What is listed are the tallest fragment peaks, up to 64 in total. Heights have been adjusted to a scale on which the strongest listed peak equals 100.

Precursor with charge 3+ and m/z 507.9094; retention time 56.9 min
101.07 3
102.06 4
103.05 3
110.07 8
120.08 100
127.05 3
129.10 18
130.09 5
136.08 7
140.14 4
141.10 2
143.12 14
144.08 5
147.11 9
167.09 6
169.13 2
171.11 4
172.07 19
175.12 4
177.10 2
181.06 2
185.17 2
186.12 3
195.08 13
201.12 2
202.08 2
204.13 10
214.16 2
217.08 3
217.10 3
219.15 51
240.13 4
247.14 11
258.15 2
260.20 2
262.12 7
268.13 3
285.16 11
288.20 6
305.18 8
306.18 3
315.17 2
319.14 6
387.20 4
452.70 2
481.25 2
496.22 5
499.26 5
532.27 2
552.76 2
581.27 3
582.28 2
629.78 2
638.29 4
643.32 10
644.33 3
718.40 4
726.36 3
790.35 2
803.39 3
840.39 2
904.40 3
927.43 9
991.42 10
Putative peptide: VFNGLSNM[Oxidation]GSH[Carbamidomethyl]TGK
ID confidence: fairly confident
Molecular formula: C63H100N20O22S
Monoisotopic mass: 1520.7042 Da
Matched intensity: 78%
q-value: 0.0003
Organism: Homo sapiens
Measured neutral mass: 1520.706 Da
Marked peaks:
101.07 3 ?
102.06 4 ?
103.05 3 ?
110.07 8 immonium H
120.08 100 immonium F
127.05 3 ?
129.10 18 y1-H2O
130.09 5 y1-NH3
136.08 7 ?
140.14 4 ?
141.10 2 ?
143.12 14 internal-GL-CO
144.08 5 internal-NG-CO
147.11 9 y1
167.09 6 ?
169.13 2 ?
171.11 4 internal-GL
172.07 19 internal-NG
175.12 4 ?
177.10 2 ?
181.06 2 ?
185.17 2 ?
186.12 3 y2-H2O
195.08 13 ?
201.12 2 internal-LS
202.08 2 internal-SN
204.13 10 y2
214.16 2 ?
217.08 3 ?
217.10 3 ?
219.15 51 a2
240.13 4 internal-GLS-H2O
247.14 11 b2
258.15 2 internal-GLS
260.20 2 ?
262.12 7 internal-FN
268.13 3 ?
285.16 11 internal-NGL
288.20 6 ?
305.18 8 y3
306.18 3 ?
315.17 2 internal-LSN
319.14 6 internal-FNG
387.20 4 ?
452.70 2 y8++
481.25 2 y4-H2O
496.22 5 y9++
499.26 5 y4
532.27 2 ?
552.76 2 y10++
581.27 3 y11++
582.28 2 ?
629.78 2 y12-NH3++
638.29 4 y12++
643.32 10 y6
644.33 3 ?
718.40 4 ?
726.36 3 y7-CH4SO
790.35 2 y7
803.39 3 ?
840.39 2 ?
904.40 3 y8
927.43 9 y9-CH4SO
991.42 10 y9

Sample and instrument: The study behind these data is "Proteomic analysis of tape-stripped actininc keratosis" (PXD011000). The origin of the sample is Homo sapiens. Recorded for this sample: material: skin stratum corneum (tape strip); clinical group: actinic keratosis lesion. Peptides were generated by digestion with trypsin. Fragment spectra were generated by HCD and measured on Q Exactive.